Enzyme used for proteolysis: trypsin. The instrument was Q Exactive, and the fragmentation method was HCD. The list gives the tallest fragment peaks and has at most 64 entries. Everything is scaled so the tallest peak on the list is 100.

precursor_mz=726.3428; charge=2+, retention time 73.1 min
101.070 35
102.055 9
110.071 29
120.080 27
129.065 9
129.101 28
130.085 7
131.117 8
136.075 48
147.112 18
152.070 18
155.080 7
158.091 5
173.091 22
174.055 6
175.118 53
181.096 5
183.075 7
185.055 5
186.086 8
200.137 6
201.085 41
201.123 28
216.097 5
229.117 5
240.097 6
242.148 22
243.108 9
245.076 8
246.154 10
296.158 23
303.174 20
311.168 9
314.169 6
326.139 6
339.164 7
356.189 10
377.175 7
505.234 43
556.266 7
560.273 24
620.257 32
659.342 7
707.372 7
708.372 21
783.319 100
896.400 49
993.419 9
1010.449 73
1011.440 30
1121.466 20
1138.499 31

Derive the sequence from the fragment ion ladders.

Taking the precursor at m/z 726.3428 with its charge of 2+, we get a neutral mass of 1450.671 Da.

Beginning at water plus a proton (19.018), read the y ions from the C-terminus:
y1 175.118: +156.100 = R
y3 377.175: +202.057 = tentatively D + S, order unknown
y4 505.234: +128.059 = Q
y5 620.257: +115.023 = D
y6 783.319: +163.062 = Y
y7 896.400: +113.081 = L/I
y8 1010.449: +114.049 = N
y9 1138.499: +128.050 = Q
The gap from the last y ion to the whole peptide (MH+) is 313.18, which corresponds to a stretch of undetermined residues

b series (read from the N-terminus; start 1.007, a proton):
b2 201.085: +200.078 = tentatively A + E, order unknown
b3 314.169: +113.084 = L/I
b5 556.266: +242.097 = tentatively N + Q, order unknown

These steps get as far as <gap 200.078>LQNLYDQ<gap 202.057>R, leaving the gaps open. L is written for L/I.

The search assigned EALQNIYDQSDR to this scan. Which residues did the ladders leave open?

200.078 = EA (calculated 200.080)
202.057 = SD (calculated 202.059)
Peptide mass: 1450.669 Da (calculated).

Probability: 99%
Explained peaks:
- 101.070: imm Q
- 102.055: a1
- 136.075: imm Y
- 158.091: y1-NH3
- 173.091: a2
- 175.118: y1
- 183.075: b2-H2O
- 201.085: b2
- 216.097: int(QS)
- 242.148: int(LQ)
- 243.108: int(QN)
- 296.158: b3-H2O
- 314.169: b3
- 356.189: int(LQN)
- 377.175: y3
- 505.234: y4
- 556.266: b5
- 620.257: y5
- 783.319: y6
- 896.400: y7
- 993.419: y8-NH3
- 1010.449: y8
- 1121.466: y9-NH3
- 1138.499: y9